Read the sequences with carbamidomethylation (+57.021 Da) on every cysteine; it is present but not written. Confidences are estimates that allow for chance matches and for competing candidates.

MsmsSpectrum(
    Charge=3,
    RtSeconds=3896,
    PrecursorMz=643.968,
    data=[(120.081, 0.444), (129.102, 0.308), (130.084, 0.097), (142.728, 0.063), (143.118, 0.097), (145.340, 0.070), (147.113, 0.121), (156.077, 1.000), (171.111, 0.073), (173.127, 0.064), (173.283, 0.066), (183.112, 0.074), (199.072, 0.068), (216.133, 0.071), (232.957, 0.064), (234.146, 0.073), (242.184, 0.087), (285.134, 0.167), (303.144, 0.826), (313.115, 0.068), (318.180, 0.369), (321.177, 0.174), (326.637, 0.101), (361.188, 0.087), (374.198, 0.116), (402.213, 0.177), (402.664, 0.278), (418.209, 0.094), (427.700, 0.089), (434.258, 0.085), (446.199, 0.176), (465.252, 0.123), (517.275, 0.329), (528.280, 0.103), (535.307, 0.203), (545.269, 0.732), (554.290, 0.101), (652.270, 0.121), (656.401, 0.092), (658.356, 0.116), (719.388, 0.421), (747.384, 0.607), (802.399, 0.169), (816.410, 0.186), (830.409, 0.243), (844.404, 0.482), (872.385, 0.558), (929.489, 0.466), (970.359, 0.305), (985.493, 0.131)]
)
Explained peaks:
- 156.08: y1
- 303.14: y2
- 402.21: y3
- 719.39: y6
- 242.18: b2
- 652.27: b5
- 326.64: b5²⁺
- 970.36: b8
- 285.13: y2-H2O
- 830.41: y7-NH3
- 554.29: b5-H3PO4
- 872.39: b8-H3PO4
- 143.12: internal-GL-CO
- 171.11: internal-GL
- 318.18: internal-GFL
- 120.08: imm F
Peptide call: KLS[Phospho]DQCTGLQGFLVFH
P(correct): 0.99
Modifications: phosphorylation on S3 | Chemical formula: C83H129N22O27PS | Calculated monoisotopic mass: 1928.8856 Da | Bond coverage: 7 of 15 | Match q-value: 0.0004 | Protein: Tubulin alpha-4A chain (TUBA4A, P68366) | Protein's organism: Homo sapiens | Stretches of unproven order: K1-L2, S3-Q5, C6-G8, L9-Q10, G11-L13

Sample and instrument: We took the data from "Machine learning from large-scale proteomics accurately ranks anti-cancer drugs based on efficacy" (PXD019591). The origin of the sample is Homo sapiens. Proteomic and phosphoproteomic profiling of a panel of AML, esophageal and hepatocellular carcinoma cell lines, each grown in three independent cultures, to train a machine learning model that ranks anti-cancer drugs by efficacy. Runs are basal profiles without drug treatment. Protein cleavage by trypsin. Data were collected on Q Exactive Plus.